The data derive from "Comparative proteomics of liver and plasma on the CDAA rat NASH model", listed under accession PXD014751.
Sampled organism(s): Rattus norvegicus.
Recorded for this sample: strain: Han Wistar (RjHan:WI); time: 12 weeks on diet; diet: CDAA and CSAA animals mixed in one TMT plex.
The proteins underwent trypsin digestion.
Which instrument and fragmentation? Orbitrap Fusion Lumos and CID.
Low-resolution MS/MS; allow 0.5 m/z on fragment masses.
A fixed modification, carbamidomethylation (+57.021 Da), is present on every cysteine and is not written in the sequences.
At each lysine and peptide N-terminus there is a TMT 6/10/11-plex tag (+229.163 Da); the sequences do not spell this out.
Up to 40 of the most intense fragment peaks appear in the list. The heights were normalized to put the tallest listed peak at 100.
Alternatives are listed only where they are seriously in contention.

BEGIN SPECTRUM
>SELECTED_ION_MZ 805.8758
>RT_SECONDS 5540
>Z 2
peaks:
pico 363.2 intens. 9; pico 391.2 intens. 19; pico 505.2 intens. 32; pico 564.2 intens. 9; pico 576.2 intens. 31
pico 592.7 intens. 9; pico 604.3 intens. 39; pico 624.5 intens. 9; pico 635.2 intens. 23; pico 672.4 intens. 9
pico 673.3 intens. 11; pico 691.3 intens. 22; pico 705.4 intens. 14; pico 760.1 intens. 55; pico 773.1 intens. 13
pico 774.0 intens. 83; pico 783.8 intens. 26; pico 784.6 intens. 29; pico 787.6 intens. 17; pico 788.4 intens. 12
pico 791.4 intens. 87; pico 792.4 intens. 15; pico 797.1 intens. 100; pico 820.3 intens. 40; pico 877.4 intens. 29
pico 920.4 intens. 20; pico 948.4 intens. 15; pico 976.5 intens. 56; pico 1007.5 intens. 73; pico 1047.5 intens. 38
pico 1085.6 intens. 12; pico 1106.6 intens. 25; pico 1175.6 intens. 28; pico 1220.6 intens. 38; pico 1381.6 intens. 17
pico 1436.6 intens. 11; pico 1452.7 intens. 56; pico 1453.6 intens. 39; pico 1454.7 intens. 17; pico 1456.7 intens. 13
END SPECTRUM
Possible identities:
1) CN[Deamidated]VSEGVAQCTR, probability 0.99
Calculated monoisotopic mass: 1609.7391 Da
Precursor error: -1.3 ppm
Share of listed intensity explained: 57%
Annotated peaks: 505.2 b2, 564.2 y4, 576.2 a3, 604.3 b3, 635.2 y5, 673.3 b4-H2O, 691.3 b4, 791.4 y7, 797.1 prec-H2O^2, 820.3 b5, 877.4 b6, 920.4 y8, 948.4 a7, 976.5 b7, 1007.5 y9, 1047.5 b8, 1106.6 y10, 1175.6 b9, 1436.6 b11